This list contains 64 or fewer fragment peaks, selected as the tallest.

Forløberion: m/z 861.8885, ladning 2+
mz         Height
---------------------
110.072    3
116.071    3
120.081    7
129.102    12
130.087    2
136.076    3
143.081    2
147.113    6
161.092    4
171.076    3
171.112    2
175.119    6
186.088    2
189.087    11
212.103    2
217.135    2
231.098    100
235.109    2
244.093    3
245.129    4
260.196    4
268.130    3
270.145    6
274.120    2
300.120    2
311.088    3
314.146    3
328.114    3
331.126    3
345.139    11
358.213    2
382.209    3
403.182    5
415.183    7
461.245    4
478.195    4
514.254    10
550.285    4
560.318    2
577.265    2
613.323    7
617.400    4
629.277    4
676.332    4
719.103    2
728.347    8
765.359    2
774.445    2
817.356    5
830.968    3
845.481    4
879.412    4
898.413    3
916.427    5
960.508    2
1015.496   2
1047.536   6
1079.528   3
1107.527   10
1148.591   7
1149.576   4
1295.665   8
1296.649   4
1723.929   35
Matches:
1) STVDPSTEVVFSENPD, very likely, 90%
Modifications: none | Formula: C73H111N17O31 | Calculated mass: 1721.7632 Da | Mass error: -0.4 ppm | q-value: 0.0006 | Source protein: Beta-glucosidase (LOC100822901, I1GNA2) | Location: 474-489 | Neutral mass: 1721.762 Da | Residues whose order the peaks leave open: S1-T2, V3-D4, P5-E8, F11-E13, P15-D16
Peak assignments: 231.10: y(2); 345.14: y(3); 189.09: b(2); 403.18: b(4); 817.36: b(8); 916.43: b(9); 1015.50: b(10); 328.11: y(3)-17; 171.08: b(2)-18; 270.15: b(3)-18; 898.41: b(9)-18; 161.09: a(2); 212.10: int NP; 235.11: int FS; 244.09: int EN; 300.12: int DPS; 331.13: int SEN; 415.18: int PSTE; 478.20: int FSEN; 514.25: int PSTEV; 613.32: int PSTEVV; 120.08: immonium F

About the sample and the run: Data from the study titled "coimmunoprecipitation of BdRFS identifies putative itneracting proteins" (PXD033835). Sampled organism(s): Brachypodium distachyon. Sample conditions: material: leaf; health: healthy; extract: co-immunoprecipitation eluate, in-gel trypsin digest. enzyme=trypsin. The mass spectrometer was Q Exactive HF. Processing: isotope clusters collapsed and converted to charge 1; other peaks left as measured.